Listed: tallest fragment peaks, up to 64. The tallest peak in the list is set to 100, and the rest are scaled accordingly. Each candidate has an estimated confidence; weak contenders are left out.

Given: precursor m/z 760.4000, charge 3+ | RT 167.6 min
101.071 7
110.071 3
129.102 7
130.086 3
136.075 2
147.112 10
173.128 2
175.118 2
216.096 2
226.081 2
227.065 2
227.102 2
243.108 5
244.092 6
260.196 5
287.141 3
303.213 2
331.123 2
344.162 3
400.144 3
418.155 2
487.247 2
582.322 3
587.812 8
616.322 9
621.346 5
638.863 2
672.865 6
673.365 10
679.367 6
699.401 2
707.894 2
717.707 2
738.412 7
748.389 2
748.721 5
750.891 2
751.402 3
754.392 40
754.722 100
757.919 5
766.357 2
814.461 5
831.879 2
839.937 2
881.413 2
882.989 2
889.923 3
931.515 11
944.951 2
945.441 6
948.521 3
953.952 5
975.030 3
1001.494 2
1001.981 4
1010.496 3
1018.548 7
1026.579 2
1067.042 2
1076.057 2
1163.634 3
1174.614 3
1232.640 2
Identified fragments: [(147.11, "y1 +K"), (260.20, "y2 +L"), (757.92, "y13^2"), (814.46, "y14^2 +L"), (882.99, "y15^2 +H"), (931.52, "y16^2 +P"), (975.03, "y17^2 +S"), (1018.55, "y18^2 +S"), (679.37, "y18^3"), (1076.06, "y19^2 +D"), (717.71, "y19^3"), (244.09, "b2 +QD"), (331.12, "b3 +S"), (418.16, "b4 +S"), (889.92, "b16^2"), (953.95, "b17^2 +Q"), (1010.50, "b18^2 +L"), (1067.04, "b19^2 +L"), (129.10, "y1-H2O"), (130.09, "y1-NH3"), (226.08, "b2-H2O"), (227.07, "b2-NH3"), (400.14, "b4-H2O"), (766.36, "b14-NH3^2"), (831.88, "b15-NH3^2"), (881.41, "b16-NH3^2"), (944.95, "b17-H2O^2"), (945.44, "b17-NH3^2"), (1001.49, "b18-H2O^2"), (1001.98, "b18-NH3^2"), (101.07, "a1"), (216.10, "a2"), (754.39, "p-H2O^3"), (754.72, "p-NH3^3"), (110.07, "H immonium")]
Rank 1: QDSSPHLTSQRPVDMVQLLK, 99%
Molecular formula: C97H163N29O32S; Intensity explained: 73%; Protein match: Msx2-interacting protein (SPEN, Q96T58)

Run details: Biological source: Homo sapiens. Sample conditions: strain: K562; material: nuclei; treatment: UV crosslinking; dose: 0.4 J/cm2 UVC; extract: serial poly(A) RNA interactome capture; method: nanoLC-MS/MS Q Exactive Plus, data-dependent; fraction: strong anion exchange pH 11. Protease for the digest: trypsin. The technique used to fragment the peptides was HCD.